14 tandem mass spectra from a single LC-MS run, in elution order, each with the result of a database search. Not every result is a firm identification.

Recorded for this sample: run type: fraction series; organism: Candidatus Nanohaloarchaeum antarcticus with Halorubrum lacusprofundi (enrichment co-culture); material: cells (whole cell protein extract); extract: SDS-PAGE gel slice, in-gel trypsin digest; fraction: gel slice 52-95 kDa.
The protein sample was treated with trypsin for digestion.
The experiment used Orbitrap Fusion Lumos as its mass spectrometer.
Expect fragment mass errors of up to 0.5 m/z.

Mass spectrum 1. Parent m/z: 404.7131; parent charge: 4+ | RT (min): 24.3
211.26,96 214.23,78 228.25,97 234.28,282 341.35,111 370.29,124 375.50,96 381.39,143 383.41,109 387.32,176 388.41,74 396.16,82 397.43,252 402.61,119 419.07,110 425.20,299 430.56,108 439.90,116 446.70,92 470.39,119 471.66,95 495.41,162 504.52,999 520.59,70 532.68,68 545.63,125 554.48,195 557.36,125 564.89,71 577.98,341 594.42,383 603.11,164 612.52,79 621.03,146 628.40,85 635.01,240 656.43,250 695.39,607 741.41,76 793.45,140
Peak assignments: {"y2": 234.28, "b2": 228.25, "b3": 341.35, "b4": 470.39, "b5": 557.36, "b6": 656.43, "b7": 793.45, "b7(2+)": 397.43, "b8(2+)": 446.70, "b9(2+)": 504.52, "b10(2+)": 577.98, "b11(2+)": 635.01, "b9-18(2+)": 495.41, "a6": 628.40}
Assignment: ARLESVHVDM[+15.9949]NISK via the M+1 peak
Estimated confidence: 0.99
Modifications: oxidation on M10 | Chemical formula: C67H115N21O23S | Intensity explained: 46% | Measured neutral mass: 1614.823 Da (M+1 peak) | Order taken from the database: A1-R2, S13-K14

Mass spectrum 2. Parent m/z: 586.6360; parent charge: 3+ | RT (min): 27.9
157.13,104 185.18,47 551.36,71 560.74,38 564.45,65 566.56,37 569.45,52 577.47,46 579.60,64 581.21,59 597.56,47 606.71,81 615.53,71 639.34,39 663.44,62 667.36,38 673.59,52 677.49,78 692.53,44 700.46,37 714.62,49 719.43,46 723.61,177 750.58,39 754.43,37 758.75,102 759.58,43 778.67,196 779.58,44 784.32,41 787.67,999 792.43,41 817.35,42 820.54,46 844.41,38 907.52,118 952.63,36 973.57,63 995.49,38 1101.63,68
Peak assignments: {"y5": 692.53, "y6": 820.54, "y7": 907.52, "y8": 1101.63, "y8(2+)": 551.36, "y9(2+)": 615.53, "y11(2+)": 723.61, "y12(2+)": 758.75, "y13(2+)": 787.67, "b2": 185.18, "b14(2+)": 792.43, "y13-18(2+)": 778.67, "b7-18": 639.34, "y9-18(2+) or y9-17(2+)": 606.71}
Assignment: ALGATDQH[+57.0215]SQLQLYR
Estimated confidence: 0.90
Modifications: carbamidomethylation on H8 | Chemical formula: C75H120N24O25 | Mass error: +0.3 ppm | Intensity explained: 62% | Measured neutral mass: 1756.886 Da | Order taken from the database: A1-L2, T5-D6, L11-Y14

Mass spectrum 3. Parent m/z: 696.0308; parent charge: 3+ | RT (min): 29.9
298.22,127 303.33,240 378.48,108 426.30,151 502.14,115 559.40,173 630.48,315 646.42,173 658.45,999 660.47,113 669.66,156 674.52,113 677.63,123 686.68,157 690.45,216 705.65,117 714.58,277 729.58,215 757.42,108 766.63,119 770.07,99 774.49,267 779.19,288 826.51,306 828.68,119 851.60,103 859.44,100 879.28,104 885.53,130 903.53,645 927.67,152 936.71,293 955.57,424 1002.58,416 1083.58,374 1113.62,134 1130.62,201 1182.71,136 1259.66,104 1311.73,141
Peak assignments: {"y2": 303.33, "y5": 646.42, "y6": 774.49, "y7": 903.53, "y8": 1002.58, "y9": 1130.62, "y10": 1259.66, "y10(2+)": 630.48, "y12(2+)": 714.58, "b5": 559.40, "b6": 658.45, "b7(2+)": 378.48, "b8": 826.51, "b9": 955.57, "b10": 1083.58, "b11": 1182.71, "b12": 1311.73, "y6-17": 757.42, "y7-18": 885.53, "y9-17": 1113.62, "y12-18(2+)": 705.65}
Assignment: RMTIGVPAEQVEQEVDKR via the M+1 peak
Estimated confidence: 0.99
Modifications: none | Chemical formula: C87H149N27O30S | Intensity explained: 67% | Measured neutral mass: 2085.071 Da (M+1 peak) | Order taken from the database: R1-G5, E14-D16, K17-R18

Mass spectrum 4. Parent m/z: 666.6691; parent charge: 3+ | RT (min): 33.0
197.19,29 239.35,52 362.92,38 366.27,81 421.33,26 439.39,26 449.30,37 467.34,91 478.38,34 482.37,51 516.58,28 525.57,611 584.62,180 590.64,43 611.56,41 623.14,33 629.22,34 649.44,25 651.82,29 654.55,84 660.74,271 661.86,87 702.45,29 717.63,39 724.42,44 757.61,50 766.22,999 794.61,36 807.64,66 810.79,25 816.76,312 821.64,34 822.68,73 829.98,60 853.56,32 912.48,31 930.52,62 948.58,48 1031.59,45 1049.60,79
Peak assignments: {"y3": 478.38, "y5": 724.42, "y5(2+)": 362.92, "y8": 1049.60, "y8(2+)": 525.57, "y10(2+)": 611.56, "y12(2+)": 717.63, "y13(2+)": 766.22, "y14(2+)": 816.76, "b3": 366.27, "b4": 467.34, "b9": 948.58, "y8-18": 1031.59, "y15-18(3+)": 584.62, "b4-18": 449.30, "b9-18": 930.52, "prec-18(3+)": 660.74}
Assignment: LDHTPVIGDPIDMDRFR via the M+1 peak
Estimated confidence: 0.99
Modifications: none | Chemical formula: C87H137N25O27S | Intensity explained: 75% | Measured neutral mass: 1996.985 Da (M+1 peak) | Order taken from the database: L1-H3, V6-I7, G8-D9, P10-D12, M13-D14, R15-R17

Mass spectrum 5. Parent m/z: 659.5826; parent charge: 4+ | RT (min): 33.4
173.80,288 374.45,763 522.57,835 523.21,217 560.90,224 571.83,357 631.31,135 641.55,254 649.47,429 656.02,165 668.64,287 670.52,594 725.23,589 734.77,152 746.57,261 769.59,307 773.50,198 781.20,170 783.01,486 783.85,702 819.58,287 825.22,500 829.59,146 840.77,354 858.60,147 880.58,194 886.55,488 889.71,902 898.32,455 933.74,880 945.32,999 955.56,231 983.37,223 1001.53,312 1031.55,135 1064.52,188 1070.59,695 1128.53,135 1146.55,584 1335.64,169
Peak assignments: {"y5": 649.47, "y6": 746.57, "y10(2+)": 641.55, "y11(2+)": 734.77, "y12(2+)": 783.01, "y12(3+)": 522.57, "y13(2+)": 840.77, "y13(3+)": 560.90, "y14(2+)": 898.32, "y15(2+)": 933.74, "y16(2+)": 983.37, "y16(3+)": 656.02, "b6": 670.52, "b7": 769.59, "b9": 955.56, "b10": 1070.59, "b16(2+)": 945.32, "b12-18(2+)": 668.64, "b13-18(2+)": 725.23}
Assignment: ARLDDVVADDPWLREHPPTFER via the M+1 peak
Estimated confidence: 0.90
Modifications: none | Chemical formula: C117H176N34O36 | Intensity explained: 55% | Measured neutral mass: 2634.301 Da (M+1 peak) | Order taken from the database: A1-V6, L13-H16, P18-R22

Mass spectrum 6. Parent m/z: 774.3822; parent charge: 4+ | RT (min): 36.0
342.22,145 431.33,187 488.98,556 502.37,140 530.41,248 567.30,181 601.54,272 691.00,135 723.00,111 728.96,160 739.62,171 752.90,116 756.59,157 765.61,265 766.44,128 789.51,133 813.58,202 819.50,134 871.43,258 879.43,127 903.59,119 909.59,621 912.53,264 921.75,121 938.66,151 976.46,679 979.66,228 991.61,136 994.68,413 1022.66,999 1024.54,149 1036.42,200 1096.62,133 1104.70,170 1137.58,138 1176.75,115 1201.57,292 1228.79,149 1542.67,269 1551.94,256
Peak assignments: {"y4": 431.33, "y5": 502.37, "y8": 879.43, "y9": 976.46, "y9(2+)": 488.98, "y12": 1201.57, "y12(2+)": 601.54, "y15": 1542.67, "y20(2+)": 1036.42, "b9": 909.59, "b10": 1022.66, "b12": 1176.75, "b15": 1551.94, "b20(2+)": 1024.54, "y3-18": 342.22, "a10": 994.68}
Assignment: VVRPTGELGIPGLYVPEDPGAPDDM[+15.9949]AAQGR via the M+1 peak
Estimated confidence: 0.90
Modifications: oxidation on M25 | Chemical formula: C134H213N37O45S | Intensity explained: 57% | Measured neutral mass: 3093.500 Da (M+1 peak) | Order taken from the database: V1-G9, P11-G12, L13-V15, P16-D18, P19-G20, D23-M25, A27-R30

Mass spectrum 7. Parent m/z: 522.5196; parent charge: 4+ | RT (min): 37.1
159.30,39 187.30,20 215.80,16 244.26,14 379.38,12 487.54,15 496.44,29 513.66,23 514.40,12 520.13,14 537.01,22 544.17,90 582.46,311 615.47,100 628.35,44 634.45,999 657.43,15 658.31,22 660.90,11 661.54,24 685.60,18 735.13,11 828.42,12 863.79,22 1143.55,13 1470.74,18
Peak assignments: {"y9(2+)": 537.01, "y15(3+)": 582.46, "y16(3+)": 615.47, "y17(3+)": 634.45, "b2": 187.30, "b3": 244.26, "b7": 628.35, "y15-18(2+)": 863.79, "a2": 159.30}
Assignment: DAGVDAVRDDVSEIVDRVR via the M+1 peak
Estimated confidence: 0.99
Modifications: none | Chemical formula: C85H144N28O33 | Intensity explained: 82% | Measured neutral mass: 2086.049 Da (M+1 peak) | Order taken from the database: D1-A2, D5-V7, R8-D10, V11-R19

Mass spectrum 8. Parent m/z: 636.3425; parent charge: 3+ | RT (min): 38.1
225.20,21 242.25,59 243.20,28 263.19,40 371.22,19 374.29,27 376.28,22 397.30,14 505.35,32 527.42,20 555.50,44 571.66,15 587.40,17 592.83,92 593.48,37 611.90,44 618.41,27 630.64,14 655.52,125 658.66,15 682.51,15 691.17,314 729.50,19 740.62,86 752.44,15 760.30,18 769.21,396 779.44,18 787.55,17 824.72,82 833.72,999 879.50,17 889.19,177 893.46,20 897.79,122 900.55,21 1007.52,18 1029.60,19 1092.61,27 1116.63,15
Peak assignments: {"y9(2+)": 555.50, "y10(2+)": 611.90, "y11(2+)": 655.52, "y12(2+)": 691.17, "y13(2+)": 740.62, "y14(2+)": 769.21, "y15(2+)": 833.72, "y16(2+)": 897.79, "b2": 242.25, "y9-17": 1092.61, "y15-18(2+)": 824.72, "y16-18(3+)": 592.83, "b2-17": 225.20}
Assignment: IQEGVASLGGFAE[+57.0215]IFRR
Estimated confidence: 0.65
Measured neutral mass: 1906.006 Da

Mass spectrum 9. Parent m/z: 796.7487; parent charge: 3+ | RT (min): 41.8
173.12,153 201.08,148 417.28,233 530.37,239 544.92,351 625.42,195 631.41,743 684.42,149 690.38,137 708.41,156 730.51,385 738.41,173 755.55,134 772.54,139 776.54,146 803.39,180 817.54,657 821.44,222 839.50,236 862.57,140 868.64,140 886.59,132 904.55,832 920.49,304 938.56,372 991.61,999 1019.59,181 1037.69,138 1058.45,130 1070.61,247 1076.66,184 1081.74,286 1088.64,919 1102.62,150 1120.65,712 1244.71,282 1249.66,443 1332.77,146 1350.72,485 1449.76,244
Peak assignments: {"y3": 417.28, "y4": 530.37, "y5": 631.41, "y6": 730.51, "y7": 817.54, "y8": 904.55, "y9": 991.61, "y10": 1120.65, "y11": 1249.66, "y12": 1350.72, "y13": 1449.76, "b2": 201.08, "b7": 839.50, "b8": 938.56, "b9": 1037.69, "y8-18": 886.59, "y10-18": 1102.62, "b6-18": 708.41, "b7-18": 821.44, "b9-18": 1019.59, "a2": 173.12, "b8-18 or b17-18(2+)": 920.49}
Assignment: SLFNYTLVVTEESSSVTILER via the M+1 peak
Estimated confidence: 0.99
Modifications: none | Chemical formula: C106H171N25O37 | Intensity explained: 67% | Measured neutral mass: 2387.224 Da (M+1 peak) | Order taken from the database: S1-L2, F3-L7, L19-R21

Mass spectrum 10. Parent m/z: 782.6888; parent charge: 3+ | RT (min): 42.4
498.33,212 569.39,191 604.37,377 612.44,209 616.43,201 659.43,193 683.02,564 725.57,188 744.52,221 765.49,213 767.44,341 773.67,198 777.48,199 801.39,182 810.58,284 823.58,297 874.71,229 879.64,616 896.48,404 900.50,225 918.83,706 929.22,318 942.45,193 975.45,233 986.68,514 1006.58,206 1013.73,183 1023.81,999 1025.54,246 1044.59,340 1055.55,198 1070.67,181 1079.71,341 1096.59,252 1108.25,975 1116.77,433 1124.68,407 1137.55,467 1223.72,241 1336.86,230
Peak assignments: {"y6": 604.37, "y7": 767.44, "y8": 896.48, "y9": 1025.54, "y10": 1096.59, "y16(2+)": 879.64, "y17(2+)": 929.22, "y18(2+)": 986.68, "y20(2+)": 1079.71, "y21(2+)": 1108.25, "b11": 1137.55, "b11(2+)": 569.39, "b17(2+)": 900.50, "y20-18(2+)": 1070.67}
Assignment: MGADDVLNLADLAEEYGSGEVR with a sodium ion in place of a proton (+21.982 Da) (unlocalised)
Estimated confidence: 0.90
Measured neutral mass: 2345.045 Da

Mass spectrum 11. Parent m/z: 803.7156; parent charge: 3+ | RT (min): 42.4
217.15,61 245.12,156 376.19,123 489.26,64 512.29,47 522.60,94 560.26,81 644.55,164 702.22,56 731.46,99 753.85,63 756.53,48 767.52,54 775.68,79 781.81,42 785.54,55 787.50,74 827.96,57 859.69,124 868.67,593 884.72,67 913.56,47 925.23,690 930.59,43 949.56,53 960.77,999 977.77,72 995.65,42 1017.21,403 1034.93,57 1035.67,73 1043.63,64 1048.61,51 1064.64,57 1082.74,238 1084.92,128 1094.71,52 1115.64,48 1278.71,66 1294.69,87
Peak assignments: {"y7": 930.59, "y8": 1043.63, "y8(2+)": 522.60, "y10(2+)": 644.55, "y12(2+)": 775.68, "y14(2+)": 868.67, "y15(2+)": 925.23, "y16(2+)": 960.77, "y17(2+)": 1017.21, "y18(2+)": 1082.74, "b2": 245.12, "b3": 376.19, "b4": 489.26, "b5": 560.26, "y7-17": 913.56, "y14-18(2+)": 859.69, "a2": 217.15}
Assignment: DEMLAIEGFDEDLVEELRER via the M+1 peak
Estimated confidence: 0.99
Modifications: none | Chemical formula: C102H162N26O39S | Intensity explained: 74% | Measured neutral mass: 2408.125 Da (M+1 peak) | Order taken from the database: D1-E2, E7-G8, F9-D10, E11-D12, V14-R20

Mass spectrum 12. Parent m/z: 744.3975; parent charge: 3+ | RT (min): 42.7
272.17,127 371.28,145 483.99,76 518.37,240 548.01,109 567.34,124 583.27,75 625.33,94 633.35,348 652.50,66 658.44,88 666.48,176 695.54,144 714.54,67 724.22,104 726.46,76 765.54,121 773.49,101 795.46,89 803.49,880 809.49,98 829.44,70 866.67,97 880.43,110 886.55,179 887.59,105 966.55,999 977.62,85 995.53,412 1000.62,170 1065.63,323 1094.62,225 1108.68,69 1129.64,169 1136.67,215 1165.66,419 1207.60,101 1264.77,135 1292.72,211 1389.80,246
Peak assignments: {"y2": 272.17, "y4": 518.37, "y5": 633.35, "y7": 803.49, "y8": 966.55, "y8(2+)": 483.99, "y9": 1065.63, "y10": 1136.67, "b6": 567.34, "b7": 666.48, "b8": 765.54, "b9": 880.43, "b11": 1094.62, "b11(2+)": 548.01, "b12": 1165.66, "b12(2+)": 583.27, "b13": 1264.77, "b14(2+)": 714.54, "b10-18": 977.62, "y3 or b4": 371.28}
Assignment: LGAEPVVVDDVAVYGLDFVPR via the M+1 peak
Estimated confidence: 0.99
Modifications: none | Chemical formula: C103H160N24O31 | Intensity explained: 65% | Measured neutral mass: 2230.171 Da (M+1 peak) | Order taken from the database: L1-V6, D10-V11, G15-L16, F18-V19, P20-R21

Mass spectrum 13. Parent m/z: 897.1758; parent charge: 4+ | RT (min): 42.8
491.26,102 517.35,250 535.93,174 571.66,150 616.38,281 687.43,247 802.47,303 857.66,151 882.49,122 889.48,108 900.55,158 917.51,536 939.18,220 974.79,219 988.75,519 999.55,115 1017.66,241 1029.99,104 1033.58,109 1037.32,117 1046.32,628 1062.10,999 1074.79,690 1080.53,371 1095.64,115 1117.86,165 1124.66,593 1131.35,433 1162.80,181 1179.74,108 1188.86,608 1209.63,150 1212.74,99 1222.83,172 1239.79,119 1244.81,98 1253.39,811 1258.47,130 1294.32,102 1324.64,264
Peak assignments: {"y4": 517.35, "y5": 616.38, "y6": 687.43, "y7": 802.47, "y8": 917.51, "y9": 1080.53, "y10": 1209.63, "y11": 1324.64, "y21(2+)": 1222.83, "y22(2+)": 1258.47, "y29(3+)": 1095.64, "b8": 900.55, "b9": 999.55, "b10(2+)": 535.93, "b11(2+)": 571.66, "b12": 1212.74, "b16(2+)": 857.66, "b17(2+)": 939.18, "b18(2+)": 988.75, "b19(2+)": 1046.32, "b20(2+)": 1074.79, "b21(2+)": 1131.35, "b22(2+)": 1188.86, "b23(2+)": 1253.39, "b8-18": 882.49, "b11-17": 1124.66, "b22-18(2+)": 1179.74, "b19-18(2+) or y28-18(3+)": 1037.32}
Assignment: EGDRIDITVAAAMVDRYVDGLDEYDDAVENVR via the M+1 peak
Estimated confidence: 0.99
Modifications: none | Chemical formula: C151H238N42O57S | Intensity explained: 77% | Measured neutral mass: 3584.674 Da (M+1 peak) | Order taken from the database: E1-D3, R4-T8, M13-R16, E29-R32

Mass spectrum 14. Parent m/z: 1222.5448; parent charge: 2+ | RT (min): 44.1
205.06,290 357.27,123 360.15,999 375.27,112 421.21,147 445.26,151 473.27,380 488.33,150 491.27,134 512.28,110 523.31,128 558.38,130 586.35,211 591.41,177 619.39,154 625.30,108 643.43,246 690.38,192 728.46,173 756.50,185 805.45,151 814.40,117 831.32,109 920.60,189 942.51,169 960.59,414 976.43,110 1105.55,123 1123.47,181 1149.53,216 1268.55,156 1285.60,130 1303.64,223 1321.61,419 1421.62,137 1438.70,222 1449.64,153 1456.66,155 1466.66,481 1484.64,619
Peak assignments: {"y2": 205.06, "y4": 375.27, "y5": 488.33, "y9": 960.59, "b4": 491.27, "b5": 619.39, "b6": 690.38, "b7": 805.45, "b8": 920.60, "b10": 1149.53, "b12": 1321.61, "b13": 1484.64, "y4-18": 357.27, "y9-18": 942.51, "y10-18": 1105.55, "b4-18": 473.27, "b12-18": 1303.64, "b13-18": 1466.66, "a5": 591.41, "a13": 1456.66}
Assignment: VVYEQADDNDN[+0.9840]GYPFDLLGLGE
Estimated confidence: 0.95
Modifications: deamidation on N11 | Chemical formula: C108H154N24O41 | Mass error: +1.9 ppm | Intensity explained: 56% | Measured neutral mass: 2443.075 Da | Order taken from the database: V1-E4, N9-D10, N11-G12, P14-L17, G19-L20, G21-E22